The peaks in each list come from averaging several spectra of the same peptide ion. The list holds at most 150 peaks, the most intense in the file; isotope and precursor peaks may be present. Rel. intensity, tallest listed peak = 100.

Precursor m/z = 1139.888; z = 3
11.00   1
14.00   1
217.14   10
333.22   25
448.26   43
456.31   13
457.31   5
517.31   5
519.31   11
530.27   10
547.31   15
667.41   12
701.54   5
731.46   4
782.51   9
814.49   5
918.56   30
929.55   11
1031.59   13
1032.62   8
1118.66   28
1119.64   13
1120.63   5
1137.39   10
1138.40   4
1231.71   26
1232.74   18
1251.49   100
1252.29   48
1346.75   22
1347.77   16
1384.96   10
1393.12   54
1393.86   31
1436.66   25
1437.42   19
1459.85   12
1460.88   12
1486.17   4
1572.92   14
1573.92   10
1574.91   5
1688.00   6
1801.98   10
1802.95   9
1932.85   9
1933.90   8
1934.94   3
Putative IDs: {"M[+15.9949]NADVSPSVPMINLMNDLLDLSLHNYETVR": "99%"}
Chemical formula: C146H237N39O49S3; Calculated monoisotopic mass: 3416.6414 Da; Share of listed intensity explained: 73%; Bond coverage: 17 of 29; Residues whose order the peaks leave open: M1-A3, S8-V9, P10-M11, I12-M15, H24-N25, Y26-R30
Peaks accounted for:
667.41	y5
918.56	y7
1031.59	y8
1118.66	y9
1231.71	y10
1346.75	y11
1459.85	y12
1572.92	y13
1688.00	y14
1801.98	y15
1137.39	y19++
1251.49	y21++
1393.12	y24++
1436.66	y25++
1486.17	y26++
333.22	b3
448.26	b4
547.31	b5
731.46	b7
530.27	b5-NH3
519.31	a5
1032.62	y8 iso1
1119.64	y9 iso1
1232.74	y10 iso1
1347.77	y11 iso1
1460.88	y12 iso1
1573.92	y13 iso1
1802.95	y15 iso1

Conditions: The sample derives from Zea mays. These are HCD spectra. MS2 resolution: low (0.5 m/z tolerance).